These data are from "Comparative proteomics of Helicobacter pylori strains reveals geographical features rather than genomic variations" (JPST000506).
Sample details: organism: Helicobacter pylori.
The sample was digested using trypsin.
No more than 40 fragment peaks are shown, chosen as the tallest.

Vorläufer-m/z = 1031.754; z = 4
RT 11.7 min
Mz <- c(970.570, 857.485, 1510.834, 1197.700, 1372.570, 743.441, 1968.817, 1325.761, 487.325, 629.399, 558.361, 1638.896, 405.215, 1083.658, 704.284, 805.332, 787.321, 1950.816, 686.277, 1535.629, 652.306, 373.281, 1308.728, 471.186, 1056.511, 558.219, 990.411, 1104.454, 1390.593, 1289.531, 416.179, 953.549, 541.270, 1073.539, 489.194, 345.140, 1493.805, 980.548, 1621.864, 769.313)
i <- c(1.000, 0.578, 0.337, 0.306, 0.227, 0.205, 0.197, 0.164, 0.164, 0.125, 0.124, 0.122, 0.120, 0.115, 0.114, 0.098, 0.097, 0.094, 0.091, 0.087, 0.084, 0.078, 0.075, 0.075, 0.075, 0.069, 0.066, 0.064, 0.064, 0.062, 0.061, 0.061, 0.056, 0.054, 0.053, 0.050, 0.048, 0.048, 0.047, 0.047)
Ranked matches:
* N(deam)GTSGASGATGQNGQTYSEQAIQYLQGQQNILNNAANLLK [98%]
Mods: deamidation on N1
Molecular formula: C172H275N53O65
Calculated mass: 4122.9843 Da
Bonds covered: 20 of 39
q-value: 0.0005
Organism: Helicobacter pylori
Marked peaks: {"y3": 373.281, "y4": 487.325, "y5": 558.361, "y6": 629.399, "y7": 743.441, "y8": 857.485, "y9": 970.570, "y10": 1083.658, "y11": 1197.700, "y12": 1325.761, "y14": 1510.834, "y15": 1638.896, "b6": 489.194, "b9": 704.284, "b10": 805.332, "b12": 990.411, "b13": 1104.454, "b15": 1289.531, "b16": 1390.593, "b21": 1968.817, "y9-NH3": 953.549, "y12-NH3": 1308.728, "y14-NH3": 1493.805, "y15-NH3": 1621.864, "b6-H2O": 471.186, "b7-H2O": 558.219, "b9-H2O": 686.277, "b10-H2O": 787.321, "b16-H2O": 1372.570, "b17-H2O": 1535.629, "b21-H2O": 1950.816, "internal SEQ": 345.140, "internal IQY": 405.215, "internal SEQA": 416.179}